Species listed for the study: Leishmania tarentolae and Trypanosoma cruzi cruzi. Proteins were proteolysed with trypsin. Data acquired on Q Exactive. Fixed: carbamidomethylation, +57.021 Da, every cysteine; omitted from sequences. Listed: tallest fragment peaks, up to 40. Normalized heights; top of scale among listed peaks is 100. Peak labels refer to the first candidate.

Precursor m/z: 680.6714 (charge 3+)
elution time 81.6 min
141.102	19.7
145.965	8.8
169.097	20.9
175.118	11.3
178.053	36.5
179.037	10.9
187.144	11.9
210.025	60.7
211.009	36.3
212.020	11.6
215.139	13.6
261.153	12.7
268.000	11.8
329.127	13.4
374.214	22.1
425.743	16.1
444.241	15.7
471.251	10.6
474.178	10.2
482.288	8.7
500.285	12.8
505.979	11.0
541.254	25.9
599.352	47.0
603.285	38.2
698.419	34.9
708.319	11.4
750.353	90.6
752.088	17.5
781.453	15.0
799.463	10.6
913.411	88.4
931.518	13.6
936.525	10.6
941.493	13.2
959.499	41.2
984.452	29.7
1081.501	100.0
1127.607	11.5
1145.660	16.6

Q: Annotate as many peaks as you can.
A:
175.118  y1 +R
374.214  y3 +AQ
603.285  y5 +ND
750.353  y6 +F
913.411  y7 +Y
984.452  y8 +A
1081.501  y9 +P
541.254  y9++
500.285  b5
599.352  b6 +V
698.419  b7 +V
799.463  b8 +T
959.499  b9 +C
781.453  b8-H2O
941.493  b9-H2O
471.251  b9-H2O++
141.102  int. PA-CO
169.097  int. PA
329.127  int. CPA

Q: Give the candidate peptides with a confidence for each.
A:
1. KVSNAVVTCPAYFNDAQR (prob. 99%)

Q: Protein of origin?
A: Heat shock 70-related protein 1, mitochondrial, putative (LtaPh_3024921, A0A640KNM4, Leishmania tarentolae), residues 298 to 315; number of other genes with the same peptide: 12.

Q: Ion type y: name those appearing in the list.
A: y1, y3, y5, y6, y7, y8 and y9.